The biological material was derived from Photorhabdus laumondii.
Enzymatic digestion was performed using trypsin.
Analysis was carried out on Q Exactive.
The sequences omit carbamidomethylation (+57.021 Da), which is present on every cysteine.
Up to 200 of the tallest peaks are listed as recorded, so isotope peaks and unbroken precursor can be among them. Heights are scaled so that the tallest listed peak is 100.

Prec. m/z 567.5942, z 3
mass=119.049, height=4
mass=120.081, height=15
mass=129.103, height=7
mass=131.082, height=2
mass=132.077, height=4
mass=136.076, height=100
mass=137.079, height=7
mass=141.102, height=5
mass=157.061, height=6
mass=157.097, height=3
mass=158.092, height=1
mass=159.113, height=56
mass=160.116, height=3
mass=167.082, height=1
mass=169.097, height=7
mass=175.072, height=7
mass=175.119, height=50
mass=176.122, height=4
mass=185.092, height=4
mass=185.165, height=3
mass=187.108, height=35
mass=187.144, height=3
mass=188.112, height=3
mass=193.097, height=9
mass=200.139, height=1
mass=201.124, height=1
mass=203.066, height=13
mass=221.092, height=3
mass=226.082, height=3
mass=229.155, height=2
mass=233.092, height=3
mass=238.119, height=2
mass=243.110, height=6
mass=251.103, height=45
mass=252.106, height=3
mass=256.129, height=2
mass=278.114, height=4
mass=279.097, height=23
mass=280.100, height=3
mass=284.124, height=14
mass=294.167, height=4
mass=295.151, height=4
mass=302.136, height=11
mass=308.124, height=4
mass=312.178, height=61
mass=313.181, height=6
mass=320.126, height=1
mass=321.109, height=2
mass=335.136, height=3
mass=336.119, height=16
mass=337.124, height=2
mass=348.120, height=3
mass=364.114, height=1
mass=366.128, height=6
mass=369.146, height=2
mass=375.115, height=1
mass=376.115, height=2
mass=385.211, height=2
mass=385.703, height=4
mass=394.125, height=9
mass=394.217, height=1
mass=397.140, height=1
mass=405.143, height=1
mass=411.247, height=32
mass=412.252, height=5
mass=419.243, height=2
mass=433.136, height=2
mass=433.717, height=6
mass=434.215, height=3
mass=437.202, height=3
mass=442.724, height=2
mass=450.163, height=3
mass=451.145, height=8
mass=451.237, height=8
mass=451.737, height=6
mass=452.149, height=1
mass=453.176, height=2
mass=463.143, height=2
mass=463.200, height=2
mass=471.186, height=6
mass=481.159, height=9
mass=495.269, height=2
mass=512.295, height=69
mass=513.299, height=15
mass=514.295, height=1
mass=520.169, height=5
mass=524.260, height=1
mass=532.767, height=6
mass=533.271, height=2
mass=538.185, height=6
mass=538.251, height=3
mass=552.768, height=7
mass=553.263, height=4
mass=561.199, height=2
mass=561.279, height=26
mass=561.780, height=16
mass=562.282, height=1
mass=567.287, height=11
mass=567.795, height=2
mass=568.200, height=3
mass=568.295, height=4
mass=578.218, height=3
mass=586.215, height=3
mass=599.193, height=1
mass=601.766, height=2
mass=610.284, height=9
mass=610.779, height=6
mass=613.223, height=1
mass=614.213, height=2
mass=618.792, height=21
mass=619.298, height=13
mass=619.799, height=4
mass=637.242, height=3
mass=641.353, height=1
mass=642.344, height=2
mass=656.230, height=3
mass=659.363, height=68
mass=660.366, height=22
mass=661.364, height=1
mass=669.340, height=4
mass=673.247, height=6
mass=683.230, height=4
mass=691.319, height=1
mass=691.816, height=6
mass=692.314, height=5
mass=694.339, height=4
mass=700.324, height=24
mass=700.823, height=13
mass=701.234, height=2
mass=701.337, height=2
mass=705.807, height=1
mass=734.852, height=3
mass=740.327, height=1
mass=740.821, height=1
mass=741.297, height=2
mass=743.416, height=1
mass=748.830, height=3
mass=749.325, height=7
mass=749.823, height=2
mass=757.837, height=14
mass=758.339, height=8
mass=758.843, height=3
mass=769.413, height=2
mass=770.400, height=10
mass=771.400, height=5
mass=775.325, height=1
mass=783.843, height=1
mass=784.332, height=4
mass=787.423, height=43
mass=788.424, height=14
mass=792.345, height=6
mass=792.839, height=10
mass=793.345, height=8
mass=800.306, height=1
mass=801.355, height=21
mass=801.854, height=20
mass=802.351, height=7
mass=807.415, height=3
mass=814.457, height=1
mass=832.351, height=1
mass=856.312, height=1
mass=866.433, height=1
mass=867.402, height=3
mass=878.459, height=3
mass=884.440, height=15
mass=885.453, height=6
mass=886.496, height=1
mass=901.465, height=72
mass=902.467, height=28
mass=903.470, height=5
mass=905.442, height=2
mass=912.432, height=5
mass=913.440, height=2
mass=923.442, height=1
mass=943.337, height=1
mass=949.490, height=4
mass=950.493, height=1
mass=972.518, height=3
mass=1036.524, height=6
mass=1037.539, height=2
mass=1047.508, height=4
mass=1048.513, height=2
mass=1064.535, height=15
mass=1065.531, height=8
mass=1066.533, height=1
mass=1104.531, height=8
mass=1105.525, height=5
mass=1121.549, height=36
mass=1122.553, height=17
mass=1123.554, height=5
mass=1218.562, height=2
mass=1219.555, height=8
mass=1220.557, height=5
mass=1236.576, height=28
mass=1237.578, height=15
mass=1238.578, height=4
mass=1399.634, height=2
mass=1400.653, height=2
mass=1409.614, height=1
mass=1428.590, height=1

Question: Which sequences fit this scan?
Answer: VSDYDGYNQFTVHR
Reliability: high
Other possibilities: none in contention

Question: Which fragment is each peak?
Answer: imm(Y) 136.08 | y7 901.47 | y4 512.30 | y5 659.36 | y2 312.18 | a2 159.11 | y1 175.12 | internal DY-CO 251.10 | y6 787.42 | y9 1121.55 | b2 187.11 | y3 411.25 | y10 1236.58 | y7 13C 902.47 | y9++ 561.28 | y11++ 700.32 | internal DY 279.10 | y5 13C 660.37 | y13++ 801.36 | y10++ 618.79 | y13++ 13C 801.85 | y9 13C 1122.55 | y9++ 13C 561.78 | internal YDG 336.12 | y4 13C 513.30 | y10 13C 1237.58 | y8 1064.54 | y7-NH3 884.44 | imm(F) 120.08 | y12++ 757.84 | y6 13C 788.42 | b3-H2O 284.12 | y11++ 13C 700.82 | internal SD 203.07 | y10++ 13C 619.30 | b3 302.14 | y13-NH3++ 792.84 | y6-NH3 770.40 | internal GY-CO 193.10 | internal DYD 394.13 | internal SDYD 481.16 | y10-NH3++ 610.28 | y9-NH3 1104.53 | y12++ 13C 758.34 | y8 13C 1065.53 | y13-NH3++ 13C 793.35 | internal DYDG 451.15 | y10-NH3 1219.56 | y7++ 451.24 | internal SD-CO 175.07 | y12-NH3++ 749.33 | y13++ 13C2 802.35 | y9-NH3++ 552.77 | b2-H2O 169.10 | imm(Y) 13C 137.08 | y8++ 532.77 | y7-NH3 13C 885.45 | y10-NH3++ 13C 610.78 | y13-H2O++ 792.35 | y11-NH3++ 691.82 | internal NQ 243.11 | y2 13C 313.18 | y7++ 13C 451.74 | internal SDY 366.13 | y3 13C 412.25 | y7 13C2 903.47 | y9 13C2 1123.55 | y6-NH3 13C 771.40 | y9-NH3 13C 1105.53 | y10-NH3 13C 1220.56 | y11-NH3++ 13C 692.31 | y2-H2O 294.17 | y10 13C2 1238.58 | y9-NH3++ 13C 553.26 | y10++ 13C2 619.80 | y8-NH3 1047.51 | internal YN 278.11 | y1 13C 176.12 | y6-NH3++ 385.70 | y2-NH3 295.15 | internal GY 221.09 | internal DY-CO 13C 252.11 | b6 637.24 | y12++ 13C2 758.84 | internal GYN 335.14 | internal SDY-H2O 348.12 | internal DY 13C 280.10 | y12-H2O++ 748.83 | internal DGYN 450.16 | b2 13C 188.11 | a2 13C 160.12 | y12-NH3++ 13C 749.82 | y7-NH3++ 442.72 | y8-NH3 13C 1048.51 | y8++ 13C 533.27 | y10-H2O 1218.56 | y4-NH3 495.27 | y6-H2O++ 385.21 | y11 1399.63 | internal GYNQ 463.20 | y11 13C 1400.65 | y11++ 13C2 701.34 | y6-H2O 769.41 | internal YDG 13C 337.12 | y9++ 13C2 562.28 | y5-H2O 641.35 | y11-H2O++ 691.32 | y1-NH3 158.09 | y8-NH3++ 524.26 | internal DYDG 13C 452.15 | internal TV 201.12 | y5 13C2 661.36 | y8 13C2 1066.53 | y6++ 394.22 | b7 800.31 | y4 13C2 514.30